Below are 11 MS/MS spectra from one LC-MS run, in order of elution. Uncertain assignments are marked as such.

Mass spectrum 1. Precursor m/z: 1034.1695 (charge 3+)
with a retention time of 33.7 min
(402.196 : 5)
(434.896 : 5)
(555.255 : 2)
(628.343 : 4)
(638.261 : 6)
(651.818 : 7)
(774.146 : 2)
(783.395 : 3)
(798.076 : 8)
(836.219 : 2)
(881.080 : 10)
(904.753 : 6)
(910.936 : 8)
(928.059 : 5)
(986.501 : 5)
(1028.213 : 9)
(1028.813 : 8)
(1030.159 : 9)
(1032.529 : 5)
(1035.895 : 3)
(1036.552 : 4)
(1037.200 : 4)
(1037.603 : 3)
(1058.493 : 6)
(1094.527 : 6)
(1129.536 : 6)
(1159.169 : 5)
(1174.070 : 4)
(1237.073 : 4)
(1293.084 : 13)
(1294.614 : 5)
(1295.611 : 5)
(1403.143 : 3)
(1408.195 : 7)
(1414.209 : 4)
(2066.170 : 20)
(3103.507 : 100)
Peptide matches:
#1 TTAQIHTN[Deamidated]YRDGLDVNSNNAATNPNGVNK (15%)
#2 TTAQ[Deamidated]IHTNYRDGLDVNSNNAATNPNGVNK (10%)
#3 TTAQIHTNYRDGLDVNSNN[Deamidated]AATNPNGVNK (10%)
#4 TTAQIHTNYRDGLDVN[Deamidated]SNNAATNPNGVNK (5%)
#5 another sequence or form (60%)
The fragments leave the site open.
Measured neutral mass: 3099.487 Da
Annotation, assuming the first: b(4) at 402.196 | y(6) at 628.343 | b(11)++ at 651.818 | b(19)++ at 1058.493 | b(21)++ at 1129.536 | b(23)++ at 1237.073

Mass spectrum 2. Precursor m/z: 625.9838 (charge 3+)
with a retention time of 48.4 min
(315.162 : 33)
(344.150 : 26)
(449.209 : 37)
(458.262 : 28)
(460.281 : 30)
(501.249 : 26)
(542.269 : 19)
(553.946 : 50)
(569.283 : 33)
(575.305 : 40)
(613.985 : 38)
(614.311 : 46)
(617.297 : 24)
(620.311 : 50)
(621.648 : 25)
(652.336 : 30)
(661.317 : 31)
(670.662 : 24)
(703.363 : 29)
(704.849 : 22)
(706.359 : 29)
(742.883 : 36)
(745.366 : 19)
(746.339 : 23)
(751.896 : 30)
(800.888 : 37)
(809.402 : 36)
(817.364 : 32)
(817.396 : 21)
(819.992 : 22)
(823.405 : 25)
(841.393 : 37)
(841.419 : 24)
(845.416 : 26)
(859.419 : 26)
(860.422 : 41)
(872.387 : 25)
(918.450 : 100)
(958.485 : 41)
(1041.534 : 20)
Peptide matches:
#1 ELMKDQ[Deamidated]LVTNQDEALK (98%)
Precursor mass error: +0.0 ppm; Explained intensity: 38%; Bonds covered: 9 of 15; Measured neutral mass: 1874.930 Da; Order not shown by the fragments: E1-M3, K4-D5, E13-K16
Annotation: y(4) at 460.281 | y(5) at 575.305 | b(5) at 617.297 | precursor-NH3+++ at 620.311 | y(6) at 703.363 | y(13)-H2O++ at 742.883 | b(6) at 746.339 | y(13)++ at 751.896 | y(7) at 817.396 | b(7)-H2O at 841.419 | b(7) at 859.419 | y(8) at 918.450 | b(8) at 958.485 | b(9)-H2O at 1041.534

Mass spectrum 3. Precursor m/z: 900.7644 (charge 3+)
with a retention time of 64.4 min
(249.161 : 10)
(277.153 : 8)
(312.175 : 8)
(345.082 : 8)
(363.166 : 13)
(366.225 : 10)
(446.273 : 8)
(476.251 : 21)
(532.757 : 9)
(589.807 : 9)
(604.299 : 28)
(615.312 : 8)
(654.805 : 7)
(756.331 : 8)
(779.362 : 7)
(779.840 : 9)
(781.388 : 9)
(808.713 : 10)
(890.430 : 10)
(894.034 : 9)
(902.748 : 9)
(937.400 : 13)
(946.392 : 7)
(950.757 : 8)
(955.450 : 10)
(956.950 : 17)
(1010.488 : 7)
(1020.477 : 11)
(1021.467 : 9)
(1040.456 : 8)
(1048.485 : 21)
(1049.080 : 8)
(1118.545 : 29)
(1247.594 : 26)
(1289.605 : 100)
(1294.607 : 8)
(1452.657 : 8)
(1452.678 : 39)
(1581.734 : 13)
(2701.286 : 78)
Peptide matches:
#1 LYAQQWTEVQYPQ[Ammonia-loss]ETQYDLTGR (20%)
#2 LYAQQWTEVQYPQETQ[Ammonia-loss]YDLTGR (15%)
#3 another sequence or form (65%)
The fragments leave the site open.
Measured neutral mass: 2699.271 Da
Annotation, assuming the first: a(2) at 249.161 | b(2) at 277.153 | int(YAQ) at 363.166 | y(4) at 446.273 | b(4) at 476.251 | y(9)-H2O++ at 532.757 | b(5) at 604.299 | y(20)+++ at 808.713 | b(8) at 1020.477 | y(17)-NH3++ at 1040.456 | b(10) at 1247.594 | y(13) at 1581.734

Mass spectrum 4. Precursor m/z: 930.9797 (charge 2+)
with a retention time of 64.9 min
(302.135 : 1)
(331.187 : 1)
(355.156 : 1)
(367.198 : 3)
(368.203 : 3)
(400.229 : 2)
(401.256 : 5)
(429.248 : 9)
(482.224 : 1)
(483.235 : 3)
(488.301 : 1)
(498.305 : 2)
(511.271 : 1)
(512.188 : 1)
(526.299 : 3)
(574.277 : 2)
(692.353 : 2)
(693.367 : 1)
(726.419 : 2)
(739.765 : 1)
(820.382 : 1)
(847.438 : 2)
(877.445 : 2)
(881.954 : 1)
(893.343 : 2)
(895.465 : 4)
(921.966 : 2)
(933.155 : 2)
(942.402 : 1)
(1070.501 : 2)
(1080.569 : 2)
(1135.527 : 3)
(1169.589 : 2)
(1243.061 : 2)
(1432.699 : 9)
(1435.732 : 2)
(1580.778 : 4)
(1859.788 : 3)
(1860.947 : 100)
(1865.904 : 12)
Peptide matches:
#1 APLFPTVNGSGQPIN[Deamidated]YGK (85%)
#2 another sequence or form (15%)
Precursor mass error: +1.7 ppm; Explained intensity: 73%; Bonds covered: 8 of 17; Measured neutral mass: 1859.945 Da; Order not shown by the fragments: P2-F4, T6-V7, N8-S10, G11-Q12, P13-I14, Y16-K18
Annotation: y(3) at 367.198 | a(4) at 401.256 | b(4) at 429.248 | y(4) at 482.224 | a(5) at 498.305 | b(5) at 526.299 | y(6) at 692.353 | b(7) at 726.419 | y(8) at 877.445 | y(17)++ at 895.465 | precursor-H2O++ at 921.966 | y(11) at 1135.527 | b(12) at 1169.589 | y(14) at 1432.699 | precursor at 1860.947

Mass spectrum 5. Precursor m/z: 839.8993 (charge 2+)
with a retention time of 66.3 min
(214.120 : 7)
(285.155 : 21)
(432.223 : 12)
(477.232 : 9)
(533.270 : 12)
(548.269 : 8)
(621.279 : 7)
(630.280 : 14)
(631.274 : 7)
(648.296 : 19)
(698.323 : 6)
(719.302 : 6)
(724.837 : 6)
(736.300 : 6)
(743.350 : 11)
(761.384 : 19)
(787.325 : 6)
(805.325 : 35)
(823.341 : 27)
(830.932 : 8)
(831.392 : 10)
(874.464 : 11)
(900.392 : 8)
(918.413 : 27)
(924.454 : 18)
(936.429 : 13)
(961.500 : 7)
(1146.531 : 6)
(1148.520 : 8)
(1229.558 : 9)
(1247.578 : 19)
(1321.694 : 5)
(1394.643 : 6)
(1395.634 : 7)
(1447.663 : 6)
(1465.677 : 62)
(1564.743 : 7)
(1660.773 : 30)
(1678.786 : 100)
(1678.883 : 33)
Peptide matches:
#1 NVAFTDILS[Dehydrated]DGSSENK (75%)
#2 NVAFTDILSD[Dehydrated]GSSENK (10%)
The fragments leave the site open.
Measured neutral mass: 1677.784 Da
Annotation, assuming the first: b(2) at 214.120 | b(3) at 285.155 | b(4) at 432.223 | y(4) at 477.232 | b(5) at 533.270 | y(6) at 621.279 | b(6)-H2O at 630.280 | b(6)-NH3 at 631.274 | b(6) at 648.296 | y(14)-NH3++ at 724.837 | y(7) at 736.300 | b(7) at 761.384 | y(8)-H2O at 787.325 | y(8) at 805.325 | precursor-NH3++ at 831.392 | b(8) at 874.464 | y(9)-H2O at 900.392 | y(9) at 918.413 | y(11) at 1146.531 | y(12)-H2O at 1229.558 | y(12) at 1247.578 | y(13) at 1394.643 | y(14)-H2O at 1447.663 | y(14) at 1465.677 | y(15) at 1564.743 | precursor at 1678.786

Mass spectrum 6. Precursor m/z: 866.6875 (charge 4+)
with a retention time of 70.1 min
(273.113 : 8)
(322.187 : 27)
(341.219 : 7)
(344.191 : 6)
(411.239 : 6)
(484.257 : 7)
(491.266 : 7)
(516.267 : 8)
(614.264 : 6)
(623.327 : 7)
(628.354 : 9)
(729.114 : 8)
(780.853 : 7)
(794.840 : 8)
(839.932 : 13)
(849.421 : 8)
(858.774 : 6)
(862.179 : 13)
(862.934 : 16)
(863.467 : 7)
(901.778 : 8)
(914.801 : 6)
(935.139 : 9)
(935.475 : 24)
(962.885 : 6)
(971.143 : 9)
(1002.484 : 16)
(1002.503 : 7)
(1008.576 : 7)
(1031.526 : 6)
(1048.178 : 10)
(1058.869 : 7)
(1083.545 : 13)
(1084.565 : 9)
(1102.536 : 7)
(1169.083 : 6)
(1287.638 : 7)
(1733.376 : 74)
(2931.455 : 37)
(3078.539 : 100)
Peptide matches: unknown
Measured neutral mass: 3462.721 Da

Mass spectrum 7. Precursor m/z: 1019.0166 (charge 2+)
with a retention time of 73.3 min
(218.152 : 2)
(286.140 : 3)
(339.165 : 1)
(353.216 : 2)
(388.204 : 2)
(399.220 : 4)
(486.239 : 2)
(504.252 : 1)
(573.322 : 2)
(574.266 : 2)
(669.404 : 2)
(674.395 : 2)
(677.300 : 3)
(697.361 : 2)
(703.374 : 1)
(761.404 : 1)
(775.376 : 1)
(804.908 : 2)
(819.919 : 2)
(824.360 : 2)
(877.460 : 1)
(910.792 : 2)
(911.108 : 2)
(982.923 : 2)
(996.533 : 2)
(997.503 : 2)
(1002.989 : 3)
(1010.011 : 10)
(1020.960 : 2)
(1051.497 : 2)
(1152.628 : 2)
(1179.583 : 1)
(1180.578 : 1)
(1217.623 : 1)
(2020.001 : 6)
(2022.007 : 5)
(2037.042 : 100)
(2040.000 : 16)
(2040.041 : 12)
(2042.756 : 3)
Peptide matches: unknown
Measured neutral mass: 2036.019 Da

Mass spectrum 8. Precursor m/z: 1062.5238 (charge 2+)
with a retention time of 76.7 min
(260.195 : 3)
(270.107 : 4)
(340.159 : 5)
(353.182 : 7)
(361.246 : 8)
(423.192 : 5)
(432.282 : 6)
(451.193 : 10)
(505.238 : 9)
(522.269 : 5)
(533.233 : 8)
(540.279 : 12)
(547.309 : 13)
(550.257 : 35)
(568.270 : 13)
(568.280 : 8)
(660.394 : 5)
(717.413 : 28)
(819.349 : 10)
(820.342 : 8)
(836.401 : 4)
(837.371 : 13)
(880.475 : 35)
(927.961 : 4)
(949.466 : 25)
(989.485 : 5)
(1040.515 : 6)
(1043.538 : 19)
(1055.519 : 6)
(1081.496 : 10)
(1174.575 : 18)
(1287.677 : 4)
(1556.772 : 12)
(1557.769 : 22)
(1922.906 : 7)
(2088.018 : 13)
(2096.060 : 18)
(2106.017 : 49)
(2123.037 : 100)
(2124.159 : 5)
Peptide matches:
#1 GN[Ammonia-loss]VVTNPGDLMYYGIDATIK (65%)
#2 another sequence or form (35%)
Measured neutral mass: 2123.033 Da
Annotation: y(2) at 260.195 | int(PGD) at 270.107 | b(4) at 353.182 | y(3) at 361.246 | y(4) at 432.282 | a(6) at 540.279 | y(5) at 547.309 | b(6)-H2O at 550.257 | b(6) at 568.270 | y(6) at 660.394 | y(7) at 717.413 | b(9)-NH3 at 820.342 | b(9) at 837.371 | y(8) at 880.475 | y(9) at 1043.538 | b(11) at 1081.496 | y(10) at 1174.575 | y(11) at 1287.677 | y(14) at 1556.772 | y(14) isotope at 1557.769

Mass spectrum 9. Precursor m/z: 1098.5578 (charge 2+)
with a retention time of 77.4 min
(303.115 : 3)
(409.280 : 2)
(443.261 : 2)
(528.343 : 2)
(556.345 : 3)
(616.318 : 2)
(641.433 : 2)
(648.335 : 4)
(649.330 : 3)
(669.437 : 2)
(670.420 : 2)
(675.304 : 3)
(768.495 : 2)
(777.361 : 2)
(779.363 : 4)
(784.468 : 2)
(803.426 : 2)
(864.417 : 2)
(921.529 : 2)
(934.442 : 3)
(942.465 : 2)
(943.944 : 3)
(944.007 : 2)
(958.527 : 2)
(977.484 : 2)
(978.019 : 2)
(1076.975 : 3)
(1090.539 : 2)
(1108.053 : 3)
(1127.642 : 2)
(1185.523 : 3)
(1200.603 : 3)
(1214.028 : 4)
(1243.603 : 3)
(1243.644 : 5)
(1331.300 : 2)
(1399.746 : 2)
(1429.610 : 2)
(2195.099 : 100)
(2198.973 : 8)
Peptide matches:
#1 LPVVFIVENN[Deamidated]GYAMGTSVER (80%)
#2 another sequence or form (20%)
Measured neutral mass: 2195.101 Da
Annotation: b(4) at 409.280 | b(5) at 556.345 | a(6) at 641.433 | y(6) at 648.335 | b(6) at 669.437 | b(7) at 768.495 | y(7) at 779.363 | y(17)++ at 943.944 | y(11) at 1185.523 | b(13)-H2O at 1399.746

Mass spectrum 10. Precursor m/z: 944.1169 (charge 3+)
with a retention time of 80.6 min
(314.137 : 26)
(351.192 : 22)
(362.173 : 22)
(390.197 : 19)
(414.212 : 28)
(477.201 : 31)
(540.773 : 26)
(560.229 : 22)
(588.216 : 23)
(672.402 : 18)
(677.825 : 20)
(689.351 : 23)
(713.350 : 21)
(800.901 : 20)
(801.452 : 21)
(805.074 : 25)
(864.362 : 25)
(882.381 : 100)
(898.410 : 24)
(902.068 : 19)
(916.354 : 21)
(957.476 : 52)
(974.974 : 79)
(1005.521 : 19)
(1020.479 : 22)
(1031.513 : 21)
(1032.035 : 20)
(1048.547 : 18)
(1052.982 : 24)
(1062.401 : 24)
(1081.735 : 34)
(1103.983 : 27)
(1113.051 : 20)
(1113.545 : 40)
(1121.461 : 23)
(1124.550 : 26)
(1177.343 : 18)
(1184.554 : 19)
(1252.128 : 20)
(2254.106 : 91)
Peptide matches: no peptide assigned
Measured neutral mass: 2829.329 Da

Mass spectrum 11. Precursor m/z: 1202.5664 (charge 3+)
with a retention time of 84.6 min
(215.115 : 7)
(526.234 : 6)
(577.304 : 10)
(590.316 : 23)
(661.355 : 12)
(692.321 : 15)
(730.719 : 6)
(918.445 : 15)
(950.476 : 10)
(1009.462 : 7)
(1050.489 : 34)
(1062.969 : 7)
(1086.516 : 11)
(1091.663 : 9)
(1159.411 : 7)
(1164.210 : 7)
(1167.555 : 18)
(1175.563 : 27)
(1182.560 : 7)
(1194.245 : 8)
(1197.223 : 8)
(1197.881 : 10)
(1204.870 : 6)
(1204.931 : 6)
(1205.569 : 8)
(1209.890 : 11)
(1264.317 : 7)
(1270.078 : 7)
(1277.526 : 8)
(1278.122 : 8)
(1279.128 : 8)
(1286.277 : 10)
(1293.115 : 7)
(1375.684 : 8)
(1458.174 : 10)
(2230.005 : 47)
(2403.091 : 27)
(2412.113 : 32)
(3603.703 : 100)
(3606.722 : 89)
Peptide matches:
#1 TAAAYVDPNFPENNSDPVNNVTVAWDAAATNEVK at M+1 (40%)
#2 TAAAYVDPNFPENNSDPVNN[Deamidated]VTVAWDAAATNEVK (10%)
#3 TAAAYVDPNFPENNSDPVN[Deamidated]NVTVAWDAAATNEVK (10%)
#4 another sequence or form (40%)
Measured neutral mass: 3604.677 Da (M+1 peak)
Annotation, assuming the first: b(6) at 577.304 | y(5) at 590.316 | y(6) at 661.355 | b(7) at 692.321 | y(9) at 918.445 | b(10) at 1050.489 | y(10)-H2O at 1086.516 | y(11) at 1175.563 | y(24)++ at 1278.122 | y(13) at 1375.684 | b(21) at 2230.005 | b(23)-H2O at 2412.113

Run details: Material from Flavobacterium johnsoniae was analysed. Experimental condition: medium: CYE medium. The protease used was trypsin. Tandem mass spectra were obtained on timsTOF Pro.